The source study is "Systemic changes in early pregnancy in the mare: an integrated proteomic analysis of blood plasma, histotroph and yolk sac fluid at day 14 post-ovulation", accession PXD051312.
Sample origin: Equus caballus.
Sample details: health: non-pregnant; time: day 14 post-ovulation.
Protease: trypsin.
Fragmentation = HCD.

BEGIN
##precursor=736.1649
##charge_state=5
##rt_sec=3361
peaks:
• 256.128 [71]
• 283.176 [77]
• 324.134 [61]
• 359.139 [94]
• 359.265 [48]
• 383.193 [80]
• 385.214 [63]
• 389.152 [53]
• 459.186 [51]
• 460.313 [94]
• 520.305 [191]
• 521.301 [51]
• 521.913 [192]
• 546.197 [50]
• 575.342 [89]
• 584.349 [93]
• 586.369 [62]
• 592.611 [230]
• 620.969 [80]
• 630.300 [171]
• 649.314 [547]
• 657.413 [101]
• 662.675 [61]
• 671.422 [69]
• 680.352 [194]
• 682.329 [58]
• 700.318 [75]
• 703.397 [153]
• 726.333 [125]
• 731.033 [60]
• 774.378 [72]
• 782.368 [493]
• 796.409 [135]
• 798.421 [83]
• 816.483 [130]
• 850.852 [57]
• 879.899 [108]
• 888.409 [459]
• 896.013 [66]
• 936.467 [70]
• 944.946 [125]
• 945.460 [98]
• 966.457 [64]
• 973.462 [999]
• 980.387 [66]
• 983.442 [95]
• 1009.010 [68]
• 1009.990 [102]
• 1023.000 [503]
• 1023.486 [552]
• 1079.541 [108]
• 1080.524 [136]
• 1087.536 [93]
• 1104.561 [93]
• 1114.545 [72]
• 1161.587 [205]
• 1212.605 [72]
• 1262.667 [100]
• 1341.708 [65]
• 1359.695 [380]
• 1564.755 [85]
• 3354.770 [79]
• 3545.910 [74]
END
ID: VERKAPDAGGC[+57.0215]VHADPDLGVLC[+57.0215]PTGC[+57.0215]QLQDTLVK
ID confidence: near certain, 99%
Formula: C154H254N46O52S3
Theoretical neutral mass: 3675.7807 Da
Precursor mass error: +2.0 ppm
Matched intensity: 65%
Source protein: Fibrinogen beta chain (FGB, F6PH38)
Organism: Equus caballus
Order taken from the database: V1-R3, K4-A5, P6-D15, P23-T24, C26-Q27, L32-K34
Peak assignments: internal-PTG at 256.128 | internal-C[+57.0215]PT at 359.139 | y(3) at 359.265 | internal-PDLG at 383.193 | b(3) at 385.214 | y(4) at 460.313 | b(15) 3+ at 521.913 | y(5) at 575.342 | b(5) at 584.349 | b(17) 3+ at 592.611 | b(18) 3+ at 630.300 | b(19) 3+ at 649.314 | y(12) 2+ at 680.352 | b(20) 3+ at 682.329 | y(6) at 703.397 | b(15) 2+ at 782.368 | y(7) at 816.483 | b(17)-NH3 2+ at 879.899 | b(17) 2+ at 888.409 | b(18) 2+ at 944.946 | b(19) 2+ at 973.462 | y(18) 2+ at 1009.010 | b(20) 2+ at 1023.000 | b(21) 2+ at 1079.541 | y(9)-NH3 at 1087.536 | y(9) at 1104.561 | y(10) at 1161.587 | y(12)-H2O at 1341.708 | y(12) at 1359.695